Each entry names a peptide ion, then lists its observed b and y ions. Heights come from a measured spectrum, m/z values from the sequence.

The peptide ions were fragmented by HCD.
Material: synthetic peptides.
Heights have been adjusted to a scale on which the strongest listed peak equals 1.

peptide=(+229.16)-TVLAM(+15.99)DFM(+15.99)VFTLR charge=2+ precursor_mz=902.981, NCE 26
- 175.119 0.50 [y_1]
- 331.218 1.00 [b_1]
- 430.286 1.00 [b_2]
- 543.370 1.00 [b_3]
- 614.407 0.50 [b_4]
- 876.470 1.00 [b_6]
- 929.491 1.00 [y_7]

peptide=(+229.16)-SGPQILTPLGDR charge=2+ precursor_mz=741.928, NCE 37
- 175.119 1.00 [y_1]
- 290.146 0.03 [y_2]
- 317.202 0.46 [b_1]
- 347.167 0.08 [y_3]
- 374.224 0.33 [b_2]
- 460.251 0.03 [y_4]
- 471.276 0.03 [b_3]
- 557.304 0.34 [y_5]
- 599.335 0.52 [b_4]
- 658.352 0.16 [y_6]
- 712.419 0.47 [b_5]
- 771.436 0.20 [y_7]
- 825.503 0.32 [b_6]
- 884.520 0.10 [y_8]
- 926.551 0.25 [b_7]
- 1012.579 0.02 [y_9]
- 1109.631 0.12 [y_10]
- 1136.688 0.02 [b_9]
- 1166.653 0.17 [y_11]
- 1308.736 0.12 [b_11]

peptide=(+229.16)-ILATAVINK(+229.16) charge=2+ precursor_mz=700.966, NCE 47
- 343.254 1.00 [b_1]
- 376.276 0.68 [y_1]
- 456.338 0.63 [b_2]
- 490.319 0.48 [y_2]
- 527.375 0.44 [b_3]
- 603.403 0.26 [y_3]
- 628.423 0.43 [b_4]
- 699.460 0.36 [b_5]
- 773.508 0.07 [y_5]
- 798.529 0.11 [b_6]

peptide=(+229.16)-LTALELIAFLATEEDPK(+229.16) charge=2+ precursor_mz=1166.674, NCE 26
- 343.254 0.06 [b_1]
- 376.276 0.04 [y_1]
- 444.302 0.04 [b_2]
- 473.328 1.00 [y_2]
- 515.339 0.06 [b_3]
- 588.355 0.05 [y_3]
- 628.423 0.09 [b_4]
- 717.398 0.04 [y_4]
- 757.466 0.16 [b_5]
- 846.441 0.04 [y_5]
- 870.550 0.23 [b_6]
- 947.488 0.07 [y_6]
- 983.634 0.26 [b_7]
- 1018.525 0.11 [y_7]
- 1054.671 0.22 [b_8]
- 1131.609 0.08 [y_8]
- 1201.739 0.13 [b_9]
- 1278.678 0.11 [y_9]
- 1314.823 0.10 [b_10]
- 1349.715 0.14 [y_10]
- 1385.861 0.06 [b_11]
- 1462.799 0.06 [y_11]
- 1486.908 0.02 [b_12]
- 1575.883 0.03 [y_12]
- 1704.926 0.03 [y_13]
- 1744.993 0.02 [b_14]
- 1818.010 0.01 [y_14]
- 1860.020 0.17 [b_15]
- 1990.095 0.01 [y_16]

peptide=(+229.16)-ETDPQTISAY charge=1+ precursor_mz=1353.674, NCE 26
- 359.213 0.04 [b_1]
- 460.260 0.04 [b_2]
- 575.287 1.00 [b_3]
- 672.340 0.02 [b_4]
- 779.393 0.10 [y_7]
- 800.399 0.13 [b_5]
- 901.446 0.21 [b_6]
- 1014.531 0.37 [b_7]
- 1101.562 0.16 [b_8]
- 1172.600 0.19 [b_9]

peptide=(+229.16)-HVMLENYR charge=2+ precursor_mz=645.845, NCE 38
- 175.119 1.00 [y_1]
- 338.182 0.05 [y_2]
- 355.715 0.03 [b_4++]
- 367.229 0.26 [b_1]
- 420.236 0.03 [b_5++]
- 452.225 0.14 [y_3]
- 466.298 0.20 [b_2]
- 477.257 0.03 [b_6++]
- 558.789 0.03 [b_7++]
- 581.268 0.02 [y_4]
- 597.338 0.17 [b_3]
- 694.352 0.07 [y_5]
- 710.422 0.06 [b_4]
- 825.392 0.12 [y_6]
- 839.465 0.08 [b_5]
- 924.461 0.19 [y_7]
- 953.508 0.06 [b_6]

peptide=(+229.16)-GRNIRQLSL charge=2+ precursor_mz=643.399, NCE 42
- 132.102 0.22 [y_1]
- 219.134 0.49 [y_2]
- 287.192 0.15 [b_1]
- 413.764 1.00 [b_5++]
- 443.293 0.28 [b_2]
- 477.793 0.40 [b_6++]
- 534.335 0.26 [b_7++]
- 557.336 0.41 [b_3]
- 577.851 0.73 [b_8++]
- 616.378 0.21 [y_5]
- 670.420 0.33 [b_4]
- 729.462 0.22 [y_6]
- 843.505 0.35 [y_7]